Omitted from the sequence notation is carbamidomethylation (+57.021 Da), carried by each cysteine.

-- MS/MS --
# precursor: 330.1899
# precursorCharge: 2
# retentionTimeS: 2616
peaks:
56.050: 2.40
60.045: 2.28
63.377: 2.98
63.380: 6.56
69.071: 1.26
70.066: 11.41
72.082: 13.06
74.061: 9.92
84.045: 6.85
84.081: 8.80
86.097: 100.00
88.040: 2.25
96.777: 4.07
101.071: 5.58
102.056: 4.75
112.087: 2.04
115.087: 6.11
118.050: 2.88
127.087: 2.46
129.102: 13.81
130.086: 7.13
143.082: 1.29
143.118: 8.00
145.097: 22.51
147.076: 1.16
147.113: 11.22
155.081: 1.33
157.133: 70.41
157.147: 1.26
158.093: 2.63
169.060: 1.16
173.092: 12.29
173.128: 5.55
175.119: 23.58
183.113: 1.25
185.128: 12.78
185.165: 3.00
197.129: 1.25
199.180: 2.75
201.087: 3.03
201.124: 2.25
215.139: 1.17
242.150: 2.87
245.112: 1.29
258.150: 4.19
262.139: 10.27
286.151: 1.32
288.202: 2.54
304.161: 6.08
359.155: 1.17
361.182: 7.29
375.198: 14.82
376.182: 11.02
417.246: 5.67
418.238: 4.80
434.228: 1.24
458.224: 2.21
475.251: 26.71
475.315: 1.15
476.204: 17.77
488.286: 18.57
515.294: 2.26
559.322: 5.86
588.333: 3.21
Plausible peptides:
  ALGAISQ, 40%
  ALGALSQ, 40%
  none of these, 20%
Mass alone cannot separate the I and L versions.
Measured neutral mass: 658.365 Da
Peak annotations for the leading candidate: y1 at 147.076 | y5 at 475.251 | y6 at 588.333 | b2 at 185.128 | b3 at 242.150 | y5-NH3 at 458.224 | a2 at 157.133 | internal IS-CO at 173.128 | internal IS-H2O at 183.113 | internal IS at 201.124 | imm S at 60.045 | imm Q-NH3 at 84.045 | imm L/I at 86.097 | imm Q at 101.071

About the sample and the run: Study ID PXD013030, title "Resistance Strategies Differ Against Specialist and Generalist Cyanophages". The sample: organism: Synechococcus; treatment: cyanophage infection. Cleavage enzyme: trypsin. Acquisition details: instrument Q Exactive, fragmentation HCD.